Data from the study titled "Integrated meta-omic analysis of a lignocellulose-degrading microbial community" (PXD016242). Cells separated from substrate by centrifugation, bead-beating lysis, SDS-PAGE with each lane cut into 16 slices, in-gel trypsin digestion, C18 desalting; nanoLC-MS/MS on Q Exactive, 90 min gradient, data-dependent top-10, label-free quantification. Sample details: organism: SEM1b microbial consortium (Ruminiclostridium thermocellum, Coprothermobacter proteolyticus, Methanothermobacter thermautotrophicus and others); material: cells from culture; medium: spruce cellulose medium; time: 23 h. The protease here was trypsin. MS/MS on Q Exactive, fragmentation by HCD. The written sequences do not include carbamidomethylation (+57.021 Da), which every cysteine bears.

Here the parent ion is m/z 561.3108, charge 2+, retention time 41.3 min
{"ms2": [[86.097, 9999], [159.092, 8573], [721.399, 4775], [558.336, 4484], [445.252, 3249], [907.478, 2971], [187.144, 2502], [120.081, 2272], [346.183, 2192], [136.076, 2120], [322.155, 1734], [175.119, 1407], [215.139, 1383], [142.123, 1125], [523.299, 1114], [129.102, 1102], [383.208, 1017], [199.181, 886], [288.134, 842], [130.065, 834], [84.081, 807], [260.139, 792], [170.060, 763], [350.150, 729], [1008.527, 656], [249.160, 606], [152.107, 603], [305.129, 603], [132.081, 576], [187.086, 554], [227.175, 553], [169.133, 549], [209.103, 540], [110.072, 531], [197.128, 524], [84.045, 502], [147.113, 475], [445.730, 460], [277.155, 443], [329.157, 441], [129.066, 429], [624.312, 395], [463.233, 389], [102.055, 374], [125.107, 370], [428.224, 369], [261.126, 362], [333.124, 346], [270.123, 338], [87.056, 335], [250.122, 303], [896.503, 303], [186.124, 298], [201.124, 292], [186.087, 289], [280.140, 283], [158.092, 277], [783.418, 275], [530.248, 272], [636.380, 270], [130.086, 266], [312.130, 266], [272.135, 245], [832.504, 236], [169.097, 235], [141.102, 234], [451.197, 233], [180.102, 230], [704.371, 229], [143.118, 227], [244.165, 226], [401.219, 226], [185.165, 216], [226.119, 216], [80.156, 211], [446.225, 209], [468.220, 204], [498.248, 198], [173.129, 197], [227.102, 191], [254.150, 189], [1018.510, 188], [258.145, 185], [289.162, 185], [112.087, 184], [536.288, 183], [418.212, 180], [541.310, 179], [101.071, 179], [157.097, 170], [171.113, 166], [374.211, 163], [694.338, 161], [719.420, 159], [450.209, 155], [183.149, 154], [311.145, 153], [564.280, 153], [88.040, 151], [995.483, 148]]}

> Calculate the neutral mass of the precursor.
1120.607 Da [(m/z − 1.00728) × 2].

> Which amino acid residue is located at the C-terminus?
R (arginine).

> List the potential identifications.
LTWYLVGNR
Reliability: almost certain, 99%

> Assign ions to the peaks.
86.097 L/I immonium
87.056 N immonium
112.087 R-NH3 immonium
129.102 internal-VG-CO
136.076 Y immonium
157.097 internal-VG
158.092 y1-NH3
159.092 W immonium
175.119 y1
187.144 a2
197.128 b2-H2O
215.139 b2
249.160 internal-YL-CO
260.139 internal-TW-CO
270.123 internal-TW-H2O
272.135 y2-NH3
277.155 internal-YL
288.134 internal-TW
289.162 y2
322.155 internal-WY-CO
329.157 y3-NH3
346.183 y3
350.150 internal-WY
383.208 b3-H2O
401.219 b3
428.224 y4-NH3
445.252 y4
445.730 y7-NH3(2+)
451.197 internal-TWY
463.233 internal-WYL
536.288 a4
541.310 y5-NH3
558.336 y5
564.280 b4
704.371 y6-NH3
721.399 y6
907.478 y7
1008.527 y8